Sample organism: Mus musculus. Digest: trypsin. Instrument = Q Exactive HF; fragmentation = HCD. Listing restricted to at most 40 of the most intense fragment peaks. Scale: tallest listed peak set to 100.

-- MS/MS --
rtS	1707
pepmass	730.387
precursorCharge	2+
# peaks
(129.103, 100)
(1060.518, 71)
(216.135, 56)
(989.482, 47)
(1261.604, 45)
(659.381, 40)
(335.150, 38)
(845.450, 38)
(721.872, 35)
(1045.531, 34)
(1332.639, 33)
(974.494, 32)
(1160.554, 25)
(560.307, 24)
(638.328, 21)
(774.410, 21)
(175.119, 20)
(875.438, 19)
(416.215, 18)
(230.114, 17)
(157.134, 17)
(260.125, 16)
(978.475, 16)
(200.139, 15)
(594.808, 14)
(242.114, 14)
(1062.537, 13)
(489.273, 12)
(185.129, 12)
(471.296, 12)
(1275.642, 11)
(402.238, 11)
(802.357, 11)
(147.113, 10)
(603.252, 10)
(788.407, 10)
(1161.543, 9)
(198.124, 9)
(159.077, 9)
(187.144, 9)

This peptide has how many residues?
It contains 13 residues.

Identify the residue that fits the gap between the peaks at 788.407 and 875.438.
A gap of 87.031 fits serine (S), residue mass 87.032.

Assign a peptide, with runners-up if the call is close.
ALSKANSEVAQWR, probability 99%

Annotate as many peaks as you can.
157.134 a2, 175.119 y1, 185.129 b2, 471.296 b5, 594.808 y10++, 638.328 y11++, 721.872 precursor-NH3++, 788.407 y6, 875.438 y7, 989.482 y8, 1060.518 y9, 1275.642 y11
Probably mixed in: KATDAEADVASLNR/2 at m/z 730.87, with 200.139 b2, 416.215 b4, 659.381 y6, 774.410 y7, 802.357 b8, 845.450 y8, 974.494 y9, 1045.531 y10, 1160.554 y11, 1261.604 y12, 1332.639 y13